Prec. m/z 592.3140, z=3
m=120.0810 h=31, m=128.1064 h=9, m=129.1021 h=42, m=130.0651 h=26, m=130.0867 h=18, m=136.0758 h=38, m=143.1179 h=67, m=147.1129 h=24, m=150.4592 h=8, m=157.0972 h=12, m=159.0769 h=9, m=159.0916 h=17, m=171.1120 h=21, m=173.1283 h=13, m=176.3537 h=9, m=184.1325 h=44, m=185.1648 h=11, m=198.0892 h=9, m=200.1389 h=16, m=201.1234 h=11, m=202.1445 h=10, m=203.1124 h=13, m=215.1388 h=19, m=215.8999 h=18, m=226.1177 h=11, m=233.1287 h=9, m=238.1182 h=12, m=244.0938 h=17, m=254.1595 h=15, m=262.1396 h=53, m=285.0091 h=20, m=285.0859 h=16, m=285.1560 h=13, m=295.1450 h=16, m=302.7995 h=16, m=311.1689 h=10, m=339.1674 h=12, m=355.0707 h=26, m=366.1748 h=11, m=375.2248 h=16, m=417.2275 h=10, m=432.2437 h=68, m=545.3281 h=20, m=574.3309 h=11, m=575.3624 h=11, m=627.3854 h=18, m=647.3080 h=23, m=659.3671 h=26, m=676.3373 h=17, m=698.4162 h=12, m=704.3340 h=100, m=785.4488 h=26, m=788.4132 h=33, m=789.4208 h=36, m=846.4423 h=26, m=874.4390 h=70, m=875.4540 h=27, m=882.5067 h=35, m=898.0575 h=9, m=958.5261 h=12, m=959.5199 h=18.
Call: RPYTEGLGLENIGIDK - 0.99
Bond coverage: 13 of 15
Marked peaks: y1-18 (129.1021), y1-17 (130.0867), Y immonium (136.0758), y1 (147.1129), b2 (254.1595), y2 (262.1396), internal-NIG (285.1560), y3 (375.2248), b3 (417.2275), y4 (432.2437), y5 (545.3281), b5 (647.3080), y6 (659.3671), a6 (676.3373), b6 (704.3340), y7 (788.4132), a8 (846.4423), b8 (874.4390), y9 (958.5261)

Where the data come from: Sample conditions: material: conidial surface peptides (trypsin shaving); medium: potato dextrose agar. Peptides were produced with trypsin as the protease. Analysis was carried out on Q Exactive HF.